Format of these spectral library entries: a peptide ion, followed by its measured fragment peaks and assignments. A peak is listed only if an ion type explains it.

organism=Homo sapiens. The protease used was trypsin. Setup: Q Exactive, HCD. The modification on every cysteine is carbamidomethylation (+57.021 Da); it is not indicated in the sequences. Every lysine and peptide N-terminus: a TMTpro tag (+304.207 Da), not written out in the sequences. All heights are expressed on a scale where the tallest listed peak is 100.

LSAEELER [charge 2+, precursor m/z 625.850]
175.119 [100] y_1
834.456 [28] b_5
417.246 [27] y_3
546.289 [25] y_4
705.410 [23] b_4
102.055 [21] E immonium
305.214 [21] tag ion
418.298 [17] b_1
158.092 [16] y_1-NH3
833.397 [14] y_7
576.368 [13] b_3
112.087 [11] R-NH3 immonium
505.330 [10] b_2
417.162 [10] int SAEE
287.135 [10] y_2-NH3
390.303 [10] a_1
288.119 [7] int SAE
400.219 [7] y_3-NH3
746.366 [7] y_6
304.161 [6] y_2
806.458 [6] a_5
330.128 [5] int AEE
675.331 [4] y_5
Chance of being right: 99%

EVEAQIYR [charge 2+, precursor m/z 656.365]
175.119 [100] y_1
650.361 [74] y_5
136.076 [65] Y immonium
662.368 [50] b_3
861.462 [48] b_5
878.473 [44] y_7
733.405 [40] b_4
305.214 [38] tag ion
321.155 [38] y_2-NH3
434.259 [33] b_1
533.326 [25] b_2
101.071 [24] Q immonium
158.092 [23] y_1-NH3
451.267 [16] y_3
112.087 [15] R-NH3 immonium
579.326 [15] y_4
338.181 [15] y_2
406.261 [13] a_1
102.055 [11] E immonium
329.145 [11] int EAQ
300.155 [11] int VEA
428.213 [9] int VEAQ
779.399 [9] y_6
Chance of being right: 99%